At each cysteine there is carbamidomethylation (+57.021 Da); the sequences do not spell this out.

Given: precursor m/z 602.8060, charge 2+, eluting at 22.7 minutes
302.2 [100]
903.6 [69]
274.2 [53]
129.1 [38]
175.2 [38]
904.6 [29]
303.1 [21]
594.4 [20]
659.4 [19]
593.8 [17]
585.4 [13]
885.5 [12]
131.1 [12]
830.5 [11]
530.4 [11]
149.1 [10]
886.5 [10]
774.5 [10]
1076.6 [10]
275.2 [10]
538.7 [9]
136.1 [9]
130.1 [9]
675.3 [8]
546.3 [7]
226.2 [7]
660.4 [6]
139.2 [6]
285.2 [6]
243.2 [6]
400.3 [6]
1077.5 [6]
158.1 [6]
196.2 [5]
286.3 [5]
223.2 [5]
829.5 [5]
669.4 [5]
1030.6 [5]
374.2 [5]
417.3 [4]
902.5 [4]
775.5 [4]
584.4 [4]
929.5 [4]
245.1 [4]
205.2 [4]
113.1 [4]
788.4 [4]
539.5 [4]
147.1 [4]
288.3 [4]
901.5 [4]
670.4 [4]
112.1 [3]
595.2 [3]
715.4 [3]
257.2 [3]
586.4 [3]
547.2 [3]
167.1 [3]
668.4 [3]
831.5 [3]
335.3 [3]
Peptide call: EQ[Deamidated]DAETRAKR, probability 50% or EQDAETRAKR with an M+1 precursor, probability 15% or QKRMEDEIR, probability 5%
Measured neutral mass: 1203.597 Da
Fragment ions (top candidate): y(1)-17 = 158.1, y(1) = 175.2, y(2)-18 = 285.2, a(4) = 417.3, y(4) = 530.4, y(9)(2+) = 538.7, a(5) = 546.3, p-18(2+) = 593.8, b(6) = 675.3, b(8)-17 = 885.5, b(8) = 902.5, y(8)-17 = 929.5, b(9) = 1030.6

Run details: The sample analysed here came from Trypanosoma brucei. Recorded for this sample: strain: procyclic form 29-13; material: mitochondrial extract; extract: streptavidin pulldown of biotinylated proteins; genotype: RESC6-TurboID, RESC14 RNAi. Digestion: trypsin. Instrument used: Orbitrap Fusion Lumos. Fragmentation used: HCD. Fragment tolerance: 0.5 m/z.